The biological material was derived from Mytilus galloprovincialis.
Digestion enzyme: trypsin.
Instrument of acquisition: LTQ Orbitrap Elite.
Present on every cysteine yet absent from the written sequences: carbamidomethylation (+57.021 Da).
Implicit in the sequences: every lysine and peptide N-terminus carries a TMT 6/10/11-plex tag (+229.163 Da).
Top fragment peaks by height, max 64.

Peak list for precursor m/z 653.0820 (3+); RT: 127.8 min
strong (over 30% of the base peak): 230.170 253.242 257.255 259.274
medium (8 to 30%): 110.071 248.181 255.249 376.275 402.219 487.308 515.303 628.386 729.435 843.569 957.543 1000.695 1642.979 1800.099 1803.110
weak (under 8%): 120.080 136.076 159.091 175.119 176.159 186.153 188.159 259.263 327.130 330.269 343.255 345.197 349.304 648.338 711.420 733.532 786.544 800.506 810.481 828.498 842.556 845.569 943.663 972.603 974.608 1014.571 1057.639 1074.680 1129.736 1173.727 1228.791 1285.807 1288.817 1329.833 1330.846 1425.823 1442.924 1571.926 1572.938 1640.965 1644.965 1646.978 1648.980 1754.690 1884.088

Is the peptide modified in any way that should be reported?
Negative.

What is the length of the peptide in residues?
Peptide length = 12 residues.

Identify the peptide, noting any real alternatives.
DGILTVEGPLKK
Match confidence: 0.99
Not ruled out: none found

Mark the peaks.
376.275 y1; 733.532 y2; 943.663 y4; 1000.695 y5; 1129.736 y6; 1228.791 y7; 1329.833 y8; 1442.924 y9; 345.197 b1; 402.219 b2; 515.303 b3; 628.386 b4; 729.435 b5; 828.498 b6; 957.543 b7; 1014.571 b8; 711.420 b5-H2O; 810.481 b6-H2O; 487.308 a3; 800.506 a6; 230.170 tag ion; 1330.846 y8 iso1